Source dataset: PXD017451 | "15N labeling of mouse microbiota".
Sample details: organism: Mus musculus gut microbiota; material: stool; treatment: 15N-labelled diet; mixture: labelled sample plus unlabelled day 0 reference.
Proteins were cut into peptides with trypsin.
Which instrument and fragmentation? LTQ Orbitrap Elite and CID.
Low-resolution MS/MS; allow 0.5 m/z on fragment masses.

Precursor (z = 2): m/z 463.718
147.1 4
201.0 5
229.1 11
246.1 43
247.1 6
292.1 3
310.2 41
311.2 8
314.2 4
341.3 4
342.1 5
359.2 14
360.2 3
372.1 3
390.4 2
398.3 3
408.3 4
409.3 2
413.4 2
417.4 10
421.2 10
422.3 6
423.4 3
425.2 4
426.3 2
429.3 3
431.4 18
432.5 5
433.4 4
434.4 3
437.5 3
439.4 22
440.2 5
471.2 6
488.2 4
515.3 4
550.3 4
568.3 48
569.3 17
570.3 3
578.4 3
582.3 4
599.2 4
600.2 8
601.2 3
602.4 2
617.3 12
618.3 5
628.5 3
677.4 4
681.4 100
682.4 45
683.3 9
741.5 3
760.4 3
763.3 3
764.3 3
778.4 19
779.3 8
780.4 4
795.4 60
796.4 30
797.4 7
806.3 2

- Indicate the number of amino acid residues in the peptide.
  Residue count: 7.

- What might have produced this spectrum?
  MNLEEYK
Estimated confidence: 99%
Alternatives: none close

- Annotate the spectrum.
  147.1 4 y1
201.0 5 unassigned
229.1 11 b2-NH3
246.1 43 b2
247.1 6 unassigned
292.1 3 unassigned
310.2 41 y2
311.2 8 unassigned
314.2 4 unassigned
341.3 4 unassigned
342.1 5 b3-NH3
359.2 14 b3
360.2 3 b3+i
372.1 3 unassigned
390.4 2 unassigned
398.3 3 unassigned
408.3 4 unassigned
409.3 2 unassigned
413.4 2 unassigned
417.4 10 unassigned
421.2 10 y3-H2O
422.3 6 unassigned
423.4 3 unassigned
425.2 4 unassigned
426.3 2 unassigned
429.3 3 unassigned
431.4 18 unassigned
432.5 5 unassigned
433.4 4 unassigned
434.4 3 unassigned
437.5 3 unassigned
439.4 22 y3
440.2 5 y3+i
471.2 6 b4-NH3
488.2 4 b4
515.3 4 unassigned
550.3 4 y4-H2O
568.3 48 y4
569.3 17 y4+i
570.3 3 unassigned
578.4 3 unassigned
582.3 4 unassigned
599.2 4 b5-H2O
600.2 8 b5-NH3
601.2 3 b5-NH3+i
602.4 2 unassigned
617.3 12 b5
618.3 5 b5+i
628.5 3 unassigned
677.4 4 unassigned
681.4 100 y5
682.4 45 y5+i
683.3 9 unassigned
741.5 3 unassigned
760.4 3 unassigned
763.3 3 b6-NH3
764.3 3 unassigned
778.4 19 y6-NH3
779.3 8 y6-NH3+i
780.4 4 b6
795.4 60 y6
796.4 30 y6+i
797.4 7 unassigned
806.3 2 unassigned

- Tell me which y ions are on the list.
  y1, y2, y3, y4, y5 and y6.

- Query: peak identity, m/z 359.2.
  For m/z 359.2, the assignment is b3: the first 3 residues (MNL), charge 1+.